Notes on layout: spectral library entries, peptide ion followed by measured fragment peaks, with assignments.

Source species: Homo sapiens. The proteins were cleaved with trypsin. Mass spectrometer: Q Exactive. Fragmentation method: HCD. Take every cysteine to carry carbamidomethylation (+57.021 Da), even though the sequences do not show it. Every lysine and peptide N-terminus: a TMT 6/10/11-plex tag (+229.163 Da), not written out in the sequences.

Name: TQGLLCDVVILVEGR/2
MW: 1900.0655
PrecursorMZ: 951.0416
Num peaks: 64
158.092 15 y1-NH3+
173.150 7
175.119 27 y1+
175.156 8
176.160 9
185.165 8 internal-VI-CO
188.160 11
213.160 8 internal-VI
215.114 9 y2-NH3+
230.170 84 cleaved tag
232.140 77 y2+
248.181 11
276.065 25 internal-CD
287.192 9
299.172 6 internal-QGL
303.223 28 a1+
326.146 9
326.244 6 internal-VIL
331.218 50 b1+
348.245 4
361.183 15 y3+
371.737 9
375.133 10 internal-CDV
376.276 8
389.148 14 internal-LCD
425.313 7 internal-VVIL
431.282 12 a2+
441.266 7 b2-H2O+
459.277 31 b2+
460.252 15 y4+
474.201 4 internal-CDVV
509.265 11
516.298 53 b3+
544.803 4
558.800 23
573.336 18 y5+
587.285 11
601.388 34 a4+
608.332 8
629.382 70 b4+
686.419 20 y6+
714.470 8 a5+
742.466 50 b5+
785.494 14 y7+
884.557 77 y8+
902.497 14 b6+
942.034 9 precursor-H2O++
999.588 15 y9+
1017.523 100 b7+
1116.592 54 b8+
1159.618 36 y10+
1215.662 45 b9+
1272.698 36 y11+
1328.746 21 b10+
1385.787 10 y12+
1441.828 10 b11+
1442.807 39 y13+
1553.837 16 y14-NH3+
1570.873 18 y14+
1671.911 24
1726.917 13
1742.952 32
1743.949 88
1746.959 31
Conf.: secure, 99%

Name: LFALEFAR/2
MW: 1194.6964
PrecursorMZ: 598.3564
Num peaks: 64
120.081 57 F immonium
157.133 4 internal-AL-CO
158.092 19 y1-NH3+
175.119 58 y1+
176.160 5
185.128 7 internal-AL
186.124 3
186.153 5
187.144 4
188.159 9
191.118 11 internal-FA-CO
219.113 17 internal-FA
229.129 17 y2-NH3+
230.170 100 cleaved tag
243.134 9 internal-LE
246.156 5 y2+
249.123 3
261.160 3
287.175 4
314.171 5 internal-ALE
315.260 30 a1+
332.197 10 internal-FAL
343.254 35 b1+
355.687 4
376.198 13 y3-NH3+
376.237 5
376.275 13
390.202 4 internal-LEF
393.224 33 y3+
404.232 5
461.237 4 internal-FALE
461.256 6
462.326 6 a2+
489.360 6
490.323 35 b2+
506.318 10
522.268 5 y4+
533.366 7 a3+
561.360 66 b3+
619.403 10
635.354 7 y5+
646.448 8 a4+
674.444 44 b4+
690.439 10
706.389 15 y6+
710.078 3
718.393 4
728.378 10
746.388 11
761.475 8
775.492 11 a5+
803.487 63 b5+
844.513 4
853.456 36 y7+
859.471 4
862.523 4
922.561 5 a6+
950.554 9 b6+
966.540 14
1020.554 6
1023.568 3
1037.578 28
1038.577 67
1041.587 26
Conf.: secure, 99%

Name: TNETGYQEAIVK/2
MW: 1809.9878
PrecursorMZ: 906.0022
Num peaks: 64
133.750 3
136.076 8 Y immonium
138.055 5
145.038 3
154.569 3
173.113 3
173.149 7
176.160 6
186.076 3
188.159 7
204.087 4
230.170 100 cleaved tag
246.233 3
248.180 8
258.108 6 internal-QE
259.386 3
274.688 3
275.055 3
275.839 4
283.141 4
287.192 6
292.388 4
293.889 4
303.222 18 a1+
317.202 5
331.217 22 b1+
373.239 5
375.273 4
376.276 94 y1+
416.270 6
417.268 4 a2+
445.260 19 b2+
468.289 4
475.344 57 y2+
506.088 5
546.308 22 a3+
574.303 36 b3+
588.428 18 y3+
602.407 5
647.357 8 a4+
659.465 30 y4+
675.349 27 b4+
732.370 35 b5+
788.508 23 y5+
867.438 26 a6+
883.986 7
895.431 30 b6+
896.993 7 precursor-H2O++
897.488 22 precursor-NH3++
916.568 8 y6+
1023.491 30 b7+
1052.552 9
1122.299 5
1136.648 9 y8+
1152.536 37 b8+
1223.577 63 b9+
1281.654 7
1336.656 25 b10+
1397.294 7
1435.729 8 b11+
1612.342 6
1644.698 7
1653.874 36
1656.877 21
Conf.: secure, 99%